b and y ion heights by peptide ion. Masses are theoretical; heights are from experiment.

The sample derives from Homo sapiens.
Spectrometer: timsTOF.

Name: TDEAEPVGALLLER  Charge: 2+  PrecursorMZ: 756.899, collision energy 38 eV
346.12 85 b3
417.16 92 b4
417.25 85 y3
546.20 71 b5
643.41 49 y5
714.45 74 y6
742.33 86 b7
771.47 42 y7
870.54 100 y8
967.59 14 y9
1096.55 63 b11
1096.64 74 y10
1167.67 75 y11

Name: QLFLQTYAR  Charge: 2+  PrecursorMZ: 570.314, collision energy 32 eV
242.15 22 b2
389.22 19 b3
409.22 14 y3
510.27 47 y4
630.36 9 b5
638.33 100 y5
751.41 74 y6
898.48 88 y7
965.51 14 b8
1011.56 17 y8

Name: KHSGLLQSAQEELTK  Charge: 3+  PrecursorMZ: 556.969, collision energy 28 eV
248.16 84 y2
426.24 100 b8++
490.29 63 y4
523.30 43 b5
619.33 72 y5
636.38 60 b6
747.39 48 y6
764.44 46 b7
818.43 65 y7
851.47 39 b8
905.46 53 y8
922.51 68 b9
1033.52 9 y9

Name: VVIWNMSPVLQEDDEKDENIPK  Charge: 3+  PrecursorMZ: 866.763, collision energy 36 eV
312.23 47 b3
471.29 63 y4
486.75 39 y8++
498.31 53 b4
612.35 14 b5
715.36 37 y6
743.39 47 b6
830.42 71 b7
884.93 47 y15++
928.45 92 y16++
993.97 72 y17++
1050.99 100 y18++
1144.03 60 y19++
1200.57 37 y20++

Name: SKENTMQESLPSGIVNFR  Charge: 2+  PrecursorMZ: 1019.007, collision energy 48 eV
436.23 35 y3
459.22 100 b4
535.30 52 y4
560.27 67 b5
691.31 9 b6
705.40 25 y6
819.37 65 b7
889.49 45 y8
948.41 75 b8
1002.57 20 y9
1089.61 66 y10
1148.53 55 b10

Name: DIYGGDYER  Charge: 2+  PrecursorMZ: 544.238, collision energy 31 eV
467.22 36 y3
506.22 36 b5
582.25 32 y4
639.27 38 y5
696.29 100 y6
859.36 97 y7

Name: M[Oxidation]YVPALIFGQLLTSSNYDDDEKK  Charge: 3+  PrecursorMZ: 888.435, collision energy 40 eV
311.11 56 b2
404.25 73 y3
410.17 100 b3
519.28 53 y4
557.24 28 y9++
578.26 57 b5
600.75 60 y10++
691.35 44 b6
707.82 69 y12++
749.33 46 y6
804.43 36 b7
912.39 30 y7
930.44 73 y16++
951.50 16 b8
986.98 44 y17++
1043.52 89 y18++
1113.47 33 y9
1127.57 64 y20++
1136.58 47 b10
1177.10 37 y21++
1200.50 30 y10
1249.66 33 b11
1301.55 54 y11

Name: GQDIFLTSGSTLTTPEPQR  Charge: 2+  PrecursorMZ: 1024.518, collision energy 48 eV
301.11 100 b3
626.33 67 y5
727.37 37 y6
828.42 24 y7
919.45 36 b9
1107.53 92 b11
1129.58 53 y10
1186.61 31 y11

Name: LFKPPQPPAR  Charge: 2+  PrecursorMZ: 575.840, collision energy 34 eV
343.21 43 y3
440.26 70 y4
486.31 53 b4
568.32 65 y5
665.37 19 y6
711.42 28 b6
762.43 100 y7
890.52 62 y8
1037.59 41 y9

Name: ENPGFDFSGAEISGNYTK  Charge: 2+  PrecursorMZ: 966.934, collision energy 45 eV
411.22 17 y3
525.27 39 y4
545.24 100 b5
582.29 23 y5
660.26 77 b6
669.32 78 y6
782.40 50 y7
807.33 21 b7
894.36 6 b8
911.45 37 y8
1022.42 33 b10
1039.51 41 y10
1126.54 48 y11
1273.61 5 y12
1388.63 20 y13
1535.70 21 y14